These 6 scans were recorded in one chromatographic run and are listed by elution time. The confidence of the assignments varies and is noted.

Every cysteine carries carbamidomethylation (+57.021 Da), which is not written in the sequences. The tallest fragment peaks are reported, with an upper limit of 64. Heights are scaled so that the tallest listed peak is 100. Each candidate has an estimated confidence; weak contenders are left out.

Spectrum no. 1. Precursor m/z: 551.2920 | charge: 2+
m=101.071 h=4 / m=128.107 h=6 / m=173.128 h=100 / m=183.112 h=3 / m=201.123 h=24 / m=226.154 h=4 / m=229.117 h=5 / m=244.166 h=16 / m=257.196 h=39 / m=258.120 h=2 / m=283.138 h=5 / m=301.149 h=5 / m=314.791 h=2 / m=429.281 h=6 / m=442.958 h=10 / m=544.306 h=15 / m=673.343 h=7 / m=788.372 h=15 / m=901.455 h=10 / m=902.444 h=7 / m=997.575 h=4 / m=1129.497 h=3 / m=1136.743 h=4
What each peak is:
- 244.166: y2 +PK
- 429.281: y4 +GK
- 544.306: y5 +N[Deamidated]
- 673.343: y6 +E
- 788.372: y7 +D
- 901.455: y8 +L
- 201.123: b2 +TV
- 226.154: y2-H2O
- 183.112: b2-H2O
- 173.128: a2
- 229.117: int LD
- 301.149: int N[Deamidated]GK
Assignment: TVLDEN[Deamidated]GKPK - 99%
Monoisotopic mass: 1100.5714 Da
Bonds covered: 6 of 9

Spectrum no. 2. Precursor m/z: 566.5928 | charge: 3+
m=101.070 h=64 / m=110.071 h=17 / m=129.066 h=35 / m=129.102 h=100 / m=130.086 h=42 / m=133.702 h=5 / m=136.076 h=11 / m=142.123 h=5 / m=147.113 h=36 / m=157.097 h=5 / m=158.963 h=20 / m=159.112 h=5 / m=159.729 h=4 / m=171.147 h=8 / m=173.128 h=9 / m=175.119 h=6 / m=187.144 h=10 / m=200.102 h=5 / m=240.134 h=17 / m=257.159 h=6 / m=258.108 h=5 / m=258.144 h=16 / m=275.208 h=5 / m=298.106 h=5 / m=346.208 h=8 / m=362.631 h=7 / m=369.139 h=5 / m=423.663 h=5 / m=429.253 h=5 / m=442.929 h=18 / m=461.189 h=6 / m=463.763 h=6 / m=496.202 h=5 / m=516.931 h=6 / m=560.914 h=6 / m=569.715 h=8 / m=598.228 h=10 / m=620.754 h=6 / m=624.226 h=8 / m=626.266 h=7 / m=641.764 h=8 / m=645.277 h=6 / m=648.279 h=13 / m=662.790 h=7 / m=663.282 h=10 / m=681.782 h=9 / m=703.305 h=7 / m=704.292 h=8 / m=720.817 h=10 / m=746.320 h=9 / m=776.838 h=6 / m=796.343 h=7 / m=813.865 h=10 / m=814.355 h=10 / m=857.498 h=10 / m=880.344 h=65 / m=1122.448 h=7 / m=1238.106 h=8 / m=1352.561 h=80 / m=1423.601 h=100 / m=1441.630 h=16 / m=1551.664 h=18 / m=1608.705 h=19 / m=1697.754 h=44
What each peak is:
- 147.113: y1 +K
- 346.208: y3 +AQ
- 1441.630: y12
- 813.865: y14^2 +GQ
- 129.066: b2 +AG
- 880.344: b8
- 569.715: b10^2 +EE
- 1352.561: b12 +TL
- 1423.601: b13 +A
- 1551.664: b14 +Q
- 129.102: y1-H2O
- 130.086: y1-NH3
- 257.159: y2-H2O
- 258.144: y2-NH3
- 776.838: y13-NH3^2
- 1608.705: y14-H2O
- 703.305: b13-H2O^2
- 101.070: a2
- 560.914: prec-NH3^3
- 1697.754: prec
- 200.102: int QA
Assignment: AGQEQAEKEETLAQK and a calcium ion in place of two protons (+37.947 Da), position not fixed by the fragments - 90%

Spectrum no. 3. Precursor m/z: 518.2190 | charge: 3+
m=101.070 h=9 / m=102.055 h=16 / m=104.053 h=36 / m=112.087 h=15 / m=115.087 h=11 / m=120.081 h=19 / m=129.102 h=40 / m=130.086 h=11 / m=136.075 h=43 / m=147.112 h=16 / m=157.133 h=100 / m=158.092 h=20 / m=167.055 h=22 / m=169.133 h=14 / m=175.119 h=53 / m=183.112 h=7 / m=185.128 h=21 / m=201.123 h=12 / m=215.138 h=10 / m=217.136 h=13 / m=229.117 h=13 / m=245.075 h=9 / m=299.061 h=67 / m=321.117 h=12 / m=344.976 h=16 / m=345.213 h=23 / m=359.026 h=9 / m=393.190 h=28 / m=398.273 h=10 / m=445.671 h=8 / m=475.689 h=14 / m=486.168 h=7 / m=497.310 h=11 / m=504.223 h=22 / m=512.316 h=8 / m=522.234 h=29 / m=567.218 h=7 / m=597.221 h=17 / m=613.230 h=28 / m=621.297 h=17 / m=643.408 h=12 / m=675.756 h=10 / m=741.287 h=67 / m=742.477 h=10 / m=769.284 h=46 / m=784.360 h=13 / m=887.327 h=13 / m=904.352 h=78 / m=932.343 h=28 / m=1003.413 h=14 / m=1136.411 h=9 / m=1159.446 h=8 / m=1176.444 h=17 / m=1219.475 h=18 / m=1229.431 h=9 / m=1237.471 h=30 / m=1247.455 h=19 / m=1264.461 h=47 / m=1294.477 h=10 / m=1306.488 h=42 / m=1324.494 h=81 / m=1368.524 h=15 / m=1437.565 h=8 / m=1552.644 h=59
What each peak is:
- 175.119: y1 +R
- 393.190: y3 +SM
- 522.234: y4 +E
- 621.297: y5 +V
- 784.360: y6 +Y
- 1237.471: y10
- 1368.524: y11 +M
- 185.128: b2 +AL
- 769.284: b7
- 932.343: b8 +Y
- 158.092: y1-NH3
- 504.223: y4-H2O
- 1219.475: y10-H2O
- 675.756: y11-H2O^2
- 157.133: a2
- 741.287: a7
- 904.352: a8
- 1552.644: prec
- 101.070: Q immonium
- 102.055: E immonium
- 104.053: M immonium
- 112.087: R-NH3 immonium
- 136.075: Y immonium
Assignment: ALMTGEQYVESMR + a calcium ion in place of two protons (+37.947 Da) (site open) - 90%

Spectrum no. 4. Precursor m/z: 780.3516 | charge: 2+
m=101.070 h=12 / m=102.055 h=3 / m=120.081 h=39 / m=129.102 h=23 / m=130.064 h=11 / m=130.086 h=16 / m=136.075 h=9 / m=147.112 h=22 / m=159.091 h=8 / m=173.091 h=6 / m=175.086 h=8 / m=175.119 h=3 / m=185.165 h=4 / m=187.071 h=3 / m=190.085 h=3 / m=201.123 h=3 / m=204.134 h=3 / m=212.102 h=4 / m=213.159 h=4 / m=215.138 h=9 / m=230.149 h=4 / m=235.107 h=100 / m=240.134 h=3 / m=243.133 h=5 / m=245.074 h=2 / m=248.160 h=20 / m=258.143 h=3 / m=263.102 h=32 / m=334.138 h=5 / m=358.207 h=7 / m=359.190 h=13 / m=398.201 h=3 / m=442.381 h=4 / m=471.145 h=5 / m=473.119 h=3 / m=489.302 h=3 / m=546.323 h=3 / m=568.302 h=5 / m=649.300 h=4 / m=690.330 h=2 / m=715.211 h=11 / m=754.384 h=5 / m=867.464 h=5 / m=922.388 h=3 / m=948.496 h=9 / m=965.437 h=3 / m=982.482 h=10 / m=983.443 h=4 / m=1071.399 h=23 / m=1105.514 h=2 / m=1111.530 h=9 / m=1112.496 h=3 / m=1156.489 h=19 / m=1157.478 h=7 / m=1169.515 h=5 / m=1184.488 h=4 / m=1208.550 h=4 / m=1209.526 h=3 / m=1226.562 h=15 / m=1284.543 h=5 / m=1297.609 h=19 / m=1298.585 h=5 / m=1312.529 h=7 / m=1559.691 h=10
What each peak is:
- 147.112: y1 +K
- 248.160: y2 +T
- 489.302: y4 +IQ
- 546.323: y5 +G
- 1111.530: y9
- 1226.562: y10 +D
- 1297.609: y11 +A
- 649.300: y11^2
- 263.102: b2 +DF
- 334.138: b3 +A
- 715.211: b6 +DED[Cation:Na]
- 1071.399: b9 +IWG
- 1184.488: b10 +I
- 1312.529: b11 +Q
- 129.102: y1-H2O
- 130.086: y1-NH3
- 230.149: y2-H2O
- 358.207: y3-H2O
- 359.190: y3-NH3
- 1208.550: y10-H2O
- 1209.526: y10-NH3
- 235.107: a2
- 1156.489: a10
- 1284.543: a11
- 1559.691: prec
- 187.071: int AD
- 245.074: int DE
- 101.070: Q immonium
- 102.055: E immonium
- 120.081: F immonium
- 159.091: W immonium
Assignment: DFADEDIWGIQTK and a sodium ion in place of a proton (+21.982 Da), position not fixed by the fragments - 90%

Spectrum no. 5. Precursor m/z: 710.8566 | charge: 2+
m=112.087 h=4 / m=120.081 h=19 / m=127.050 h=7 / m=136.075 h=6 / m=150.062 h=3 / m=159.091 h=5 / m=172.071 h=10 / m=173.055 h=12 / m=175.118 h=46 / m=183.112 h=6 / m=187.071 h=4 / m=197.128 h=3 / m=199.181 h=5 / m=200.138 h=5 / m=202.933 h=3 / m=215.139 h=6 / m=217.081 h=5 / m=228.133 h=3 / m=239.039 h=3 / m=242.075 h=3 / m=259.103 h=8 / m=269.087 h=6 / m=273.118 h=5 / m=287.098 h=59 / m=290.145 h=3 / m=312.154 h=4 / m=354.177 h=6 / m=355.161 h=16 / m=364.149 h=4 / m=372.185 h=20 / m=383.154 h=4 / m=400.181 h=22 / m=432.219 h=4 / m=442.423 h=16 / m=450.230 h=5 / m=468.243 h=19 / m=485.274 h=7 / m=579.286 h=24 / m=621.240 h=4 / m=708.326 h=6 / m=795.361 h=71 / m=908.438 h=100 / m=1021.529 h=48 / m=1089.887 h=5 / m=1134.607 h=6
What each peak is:
- 175.118: y1 +R
- 290.145: y2 +D
- 432.219: y4 +AA
- 579.286: y5 +F
- 708.326: y6 +E
- 795.361: y7 +S
- 908.438: y8 +I
- 1021.529: y9 +L
- 1134.607: y10 +L
- 173.055: b2 +N[Deamidated]G
- 287.098: b3 +N
- 400.181: b4 +L
- 273.118: y2-NH3
- 269.087: b3-H2O
- 383.154: b4-NH3
- 259.103: a3
- 372.185: a4
- 172.071: int GN
- 187.071: int AD
- 200.138: int NL-CO
- 217.081: int SE
- 228.133: int NL
- 364.149: int SEF
- 112.087: R-NH3 immonium
- 120.081: F immonium
Assignment: N[Deamidated]GNLLISEFAADR - 80%; alternatively NGN[Deamidated]LLISEFAADR - 20%
The peaks do not settle the modification site.

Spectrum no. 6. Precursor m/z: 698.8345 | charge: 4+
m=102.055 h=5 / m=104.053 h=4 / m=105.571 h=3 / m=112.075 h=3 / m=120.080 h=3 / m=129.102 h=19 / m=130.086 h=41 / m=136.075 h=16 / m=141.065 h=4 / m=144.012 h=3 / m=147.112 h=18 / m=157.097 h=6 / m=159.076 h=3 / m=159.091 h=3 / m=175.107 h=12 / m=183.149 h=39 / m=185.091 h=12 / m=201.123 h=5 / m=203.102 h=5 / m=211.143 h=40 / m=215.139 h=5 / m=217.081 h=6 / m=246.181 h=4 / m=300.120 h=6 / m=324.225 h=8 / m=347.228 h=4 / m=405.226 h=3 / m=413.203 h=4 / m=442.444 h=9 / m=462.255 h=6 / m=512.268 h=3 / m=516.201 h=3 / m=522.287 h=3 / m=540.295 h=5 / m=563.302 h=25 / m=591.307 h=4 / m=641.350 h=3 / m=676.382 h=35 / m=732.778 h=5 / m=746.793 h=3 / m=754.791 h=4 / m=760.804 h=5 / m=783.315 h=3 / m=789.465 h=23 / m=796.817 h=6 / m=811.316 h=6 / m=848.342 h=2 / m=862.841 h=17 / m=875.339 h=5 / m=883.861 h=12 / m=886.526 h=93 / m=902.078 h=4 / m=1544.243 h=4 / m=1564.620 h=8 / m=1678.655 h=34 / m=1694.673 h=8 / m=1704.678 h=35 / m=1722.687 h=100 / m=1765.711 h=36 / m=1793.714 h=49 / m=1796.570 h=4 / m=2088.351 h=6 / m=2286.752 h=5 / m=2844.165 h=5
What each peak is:
- 147.112: y1 +K
- 246.181: y2 +V
- 347.228: y3 +T
- 462.255: y4 +D
- 563.302: y5 +T
- 676.382: y6 +I
- 789.465: y7 +L
- 886.526: y8 +P
- 203.102: b2 +TT
- 1564.620: b14
- 1722.687: b16 +TG
- 1793.714: b17 +A
- 129.102: y1-H2O
- 130.086: y1-NH3
- 185.091: b2-H2O
- 1704.678: b16-H2O
- 175.107: a2
- 1765.711: a17
- 141.065: int GT-H2O
- 159.076: int GT
- 183.149: int IP-CO
- 201.123: int TV
- 211.143: int IP
- 215.139: int IT
- 217.081: int TD
- 324.225: int IPL
- 641.350: int PLITDT
- 102.055: E immonium
- 104.053: M immonium
- 136.075: Y immonium
Assignment: TTESGLQYEVMTEGTGAIPLITDTVK plus a calcium ion in place of two protons (+37.947 Da), site not determined - 40%; alternatively other - 60%

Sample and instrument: Sample conditions: material: cell pellet. Proteolysis: trypsin. Acquisition instrument: Q Exactive.